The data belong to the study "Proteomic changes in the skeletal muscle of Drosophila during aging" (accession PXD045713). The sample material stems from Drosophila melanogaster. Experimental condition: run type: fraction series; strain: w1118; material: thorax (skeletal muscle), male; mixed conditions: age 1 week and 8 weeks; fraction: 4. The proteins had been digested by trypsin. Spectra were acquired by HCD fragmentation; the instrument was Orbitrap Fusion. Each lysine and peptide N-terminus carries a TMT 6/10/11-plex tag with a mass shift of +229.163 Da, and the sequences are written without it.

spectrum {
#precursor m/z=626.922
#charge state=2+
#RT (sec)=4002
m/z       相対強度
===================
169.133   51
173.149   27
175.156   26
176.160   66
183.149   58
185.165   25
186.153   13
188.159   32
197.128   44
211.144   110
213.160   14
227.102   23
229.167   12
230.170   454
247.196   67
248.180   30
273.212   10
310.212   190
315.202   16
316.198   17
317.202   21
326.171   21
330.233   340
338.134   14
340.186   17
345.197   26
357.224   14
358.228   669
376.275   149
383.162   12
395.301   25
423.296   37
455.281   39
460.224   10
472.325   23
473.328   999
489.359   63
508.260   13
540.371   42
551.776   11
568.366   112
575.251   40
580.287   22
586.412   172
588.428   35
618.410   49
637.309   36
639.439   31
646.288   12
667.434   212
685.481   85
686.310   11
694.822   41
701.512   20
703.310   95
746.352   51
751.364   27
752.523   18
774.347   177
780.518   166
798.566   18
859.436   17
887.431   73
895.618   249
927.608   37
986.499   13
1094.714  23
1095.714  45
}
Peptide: QPIVIPK - 0.50; alternatively QPIVLPK - 0.50
Leucine and isoleucine cannot be told apart here.
What each peak is, taking the likeliest candidate: internal PI-CO at 183.149 | internal IV-CO at 185.165 | internal PI at 211.144 | internal IV at 213.160 | cleaved tag at 230.170 | internal PIV at 310.212 | a1 at 330.233 | b1 at 358.228 | y1 at 376.275 | internal PIVI at 423.296 | b2 at 455.281 | y2 at 473.328 | a3 at 540.371 | b3 at 568.366 | y3 at 586.412 | precursor-NH3²⁺ at 618.410 | a4 at 639.439 | b4 at 667.434 | y4 at 685.481 | a5 at 752.523 | b5 at 780.518 | y5 at 798.566 | y6 at 895.618